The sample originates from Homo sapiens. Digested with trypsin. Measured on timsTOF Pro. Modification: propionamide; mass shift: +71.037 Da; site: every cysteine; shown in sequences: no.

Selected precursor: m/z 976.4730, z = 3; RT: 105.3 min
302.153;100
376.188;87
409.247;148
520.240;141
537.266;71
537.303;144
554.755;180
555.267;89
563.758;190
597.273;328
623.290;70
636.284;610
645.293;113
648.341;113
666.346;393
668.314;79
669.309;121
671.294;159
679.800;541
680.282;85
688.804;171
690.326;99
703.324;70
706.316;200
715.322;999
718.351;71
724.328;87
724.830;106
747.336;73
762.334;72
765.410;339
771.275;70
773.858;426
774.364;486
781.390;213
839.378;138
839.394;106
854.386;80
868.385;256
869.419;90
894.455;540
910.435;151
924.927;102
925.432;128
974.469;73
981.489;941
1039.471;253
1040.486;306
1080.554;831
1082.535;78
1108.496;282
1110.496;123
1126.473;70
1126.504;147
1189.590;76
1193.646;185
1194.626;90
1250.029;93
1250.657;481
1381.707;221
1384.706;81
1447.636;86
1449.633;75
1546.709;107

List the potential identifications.
MPDGPVALEESYSAVMGIVSEVEQYVK
Confidence: 0.98
Not ruled out: n/a

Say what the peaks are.
  302.153 internal AVM
  409.247 y3
  520.240 internal VEQY
  537.266 internal PDGPVA
  537.303 y4
  597.273 b6
  648.341 y5-H2O
  666.346 y5
  668.314 b7
  765.410 y6
  781.390 b8
  894.455 y7
  910.435 b9
  981.489 y8
  1039.471 b10
  1080.554 y9
  1108.496 b11-H2O
  1126.504 b11
  1193.646 y10
  1250.657 y11
  1381.707 y12
  1447.636 b14
  1546.709 b15

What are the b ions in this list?
b6, b7, b8, b9, b10, b11, b14 and b15.

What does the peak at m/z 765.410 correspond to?
The peak at m/z 765.410 comes from y6, that is, the last 6 residues (VEQYVK), charge 1+.

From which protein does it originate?
Cytoplasmic dynein 1 heavy chain 1 (DYNC1H1, Q14204), residues 1026 to 1052.